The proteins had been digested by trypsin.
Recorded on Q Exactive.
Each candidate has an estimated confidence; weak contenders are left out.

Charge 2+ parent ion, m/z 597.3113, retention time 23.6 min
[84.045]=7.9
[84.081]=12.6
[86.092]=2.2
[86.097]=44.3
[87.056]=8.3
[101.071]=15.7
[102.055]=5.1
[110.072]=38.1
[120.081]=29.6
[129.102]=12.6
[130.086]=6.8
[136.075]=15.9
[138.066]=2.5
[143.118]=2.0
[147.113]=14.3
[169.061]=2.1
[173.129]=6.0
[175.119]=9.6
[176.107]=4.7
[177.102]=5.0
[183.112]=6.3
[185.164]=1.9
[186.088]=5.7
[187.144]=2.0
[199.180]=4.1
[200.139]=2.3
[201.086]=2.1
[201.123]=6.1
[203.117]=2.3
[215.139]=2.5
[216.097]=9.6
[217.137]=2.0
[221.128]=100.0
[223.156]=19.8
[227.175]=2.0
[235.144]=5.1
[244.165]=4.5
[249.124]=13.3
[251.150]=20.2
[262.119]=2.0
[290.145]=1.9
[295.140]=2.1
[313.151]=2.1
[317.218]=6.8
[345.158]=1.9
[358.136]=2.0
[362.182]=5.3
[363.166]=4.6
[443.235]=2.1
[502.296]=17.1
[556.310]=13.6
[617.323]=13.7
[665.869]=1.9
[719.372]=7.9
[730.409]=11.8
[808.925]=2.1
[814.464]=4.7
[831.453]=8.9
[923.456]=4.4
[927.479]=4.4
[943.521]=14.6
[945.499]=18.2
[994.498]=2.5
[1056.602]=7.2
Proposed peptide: TFNTLDGQGIK - 99%
Chemical formula: C52H84N14O18 | Monoisotopic mass: 1192.6088 Da | Precursor mass error: -0.6 ppm | Share of listed intensity explained: 61%
Labelled peaks: 221.128 -> a2; 86.097 -> L/I immonium; 120.081 -> F immonium; 945.499 -> y9; 502.296 -> y5; 101.071 -> Q immonium; 147.113 -> y1; 617.323 -> y6; 249.124 -> b2; 129.102 -> y1-H2O; 84.081 -> K-NH3 immonium; 730.409 -> y7; 216.097 -> internal NT; 831.453 -> y8; 87.056 -> N immonium; 84.045 -> Q-NH3 immonium; 317.218 -> y3; 130.086 -> y1-NH3; 186.088 -> internal GQ; 363.166 -> b3; 927.479 -> y9-H2O; 215.139 -> internal TL; 358.136 -> internal DGQG; 187.144 -> internal TL-CO; 262.119 -> internal FN; 345.158 -> b3-H2O